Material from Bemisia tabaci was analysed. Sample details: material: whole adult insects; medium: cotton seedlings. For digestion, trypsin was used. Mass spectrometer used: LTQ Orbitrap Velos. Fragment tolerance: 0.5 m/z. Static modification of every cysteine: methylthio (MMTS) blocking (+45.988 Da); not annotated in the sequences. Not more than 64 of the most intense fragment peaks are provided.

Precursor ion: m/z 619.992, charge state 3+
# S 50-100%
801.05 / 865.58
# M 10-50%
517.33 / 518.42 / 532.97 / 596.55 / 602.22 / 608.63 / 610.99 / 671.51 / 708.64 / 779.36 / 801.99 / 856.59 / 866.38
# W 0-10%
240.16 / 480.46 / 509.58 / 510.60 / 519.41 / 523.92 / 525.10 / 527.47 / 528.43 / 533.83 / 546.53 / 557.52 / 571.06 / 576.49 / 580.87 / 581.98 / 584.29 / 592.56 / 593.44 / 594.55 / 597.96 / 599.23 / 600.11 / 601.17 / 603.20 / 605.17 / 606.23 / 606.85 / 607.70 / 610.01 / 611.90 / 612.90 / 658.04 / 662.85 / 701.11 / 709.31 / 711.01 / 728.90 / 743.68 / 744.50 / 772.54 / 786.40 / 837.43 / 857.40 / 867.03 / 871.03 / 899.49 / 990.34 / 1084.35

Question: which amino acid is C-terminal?
It is arginine (R).

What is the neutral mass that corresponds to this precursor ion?
Subtract 1.00728 from the m/z and multiply the result by 3: 1856.954 Da.

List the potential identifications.
KEGGATMQRPGLDGTAIR
Probability: 99%

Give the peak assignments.
865.58,y17^2+
801.05,y16^2+
517.33,y5
671.51,b13^2+
708.64,y13^2+
856.59,y17-18^2+
899.49,y9
772.54,y15^2+
557.52,b11^2+
592.56,y11^2+
240.16,b2-18
480.46,b9^2+

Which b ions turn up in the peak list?
b9, b11 and b13.

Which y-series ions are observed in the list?
y5, y9, y11, y13, y15, y16 and y17.

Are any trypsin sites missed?
1 skipped, after K1.

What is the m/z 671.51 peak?
Identity of m/z 671.51: b13^2+ - the first 13 residues (KEGGATMQRPGLD), charge 2+.